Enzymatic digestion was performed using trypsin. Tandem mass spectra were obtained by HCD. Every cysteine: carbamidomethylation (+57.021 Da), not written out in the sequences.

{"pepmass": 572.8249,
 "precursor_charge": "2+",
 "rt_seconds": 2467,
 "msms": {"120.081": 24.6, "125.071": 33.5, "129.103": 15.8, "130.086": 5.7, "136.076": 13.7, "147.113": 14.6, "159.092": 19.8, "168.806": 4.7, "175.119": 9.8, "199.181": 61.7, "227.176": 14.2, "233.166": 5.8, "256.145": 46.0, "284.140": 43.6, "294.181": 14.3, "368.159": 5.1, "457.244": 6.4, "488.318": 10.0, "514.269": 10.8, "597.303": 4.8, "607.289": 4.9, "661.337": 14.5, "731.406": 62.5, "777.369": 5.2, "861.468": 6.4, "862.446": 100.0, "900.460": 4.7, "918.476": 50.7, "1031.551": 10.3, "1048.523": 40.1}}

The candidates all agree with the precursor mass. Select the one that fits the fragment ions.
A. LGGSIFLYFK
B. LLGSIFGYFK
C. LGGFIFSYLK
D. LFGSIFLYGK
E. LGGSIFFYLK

B: LLGSIFGYFK. The matched b and y ions number 4 for A, 8 for B, 2 for C, 2 for D and 2 for E.

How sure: 0.99
Fragment matches: {"imm F": 120.08, "y1-H2O": 129.10, "y1-NH3": 130.09, "imm Y": 136.08, "y1": 147.11, "a2": 199.18, "b2": 227.18, "y2": 294.18, "internal FGY": 368.16, "y3": 457.24, "y4": 514.27, "y5": 661.34, "y8-H2O": 900.46, "y8": 918.48, "y9": 1031.55}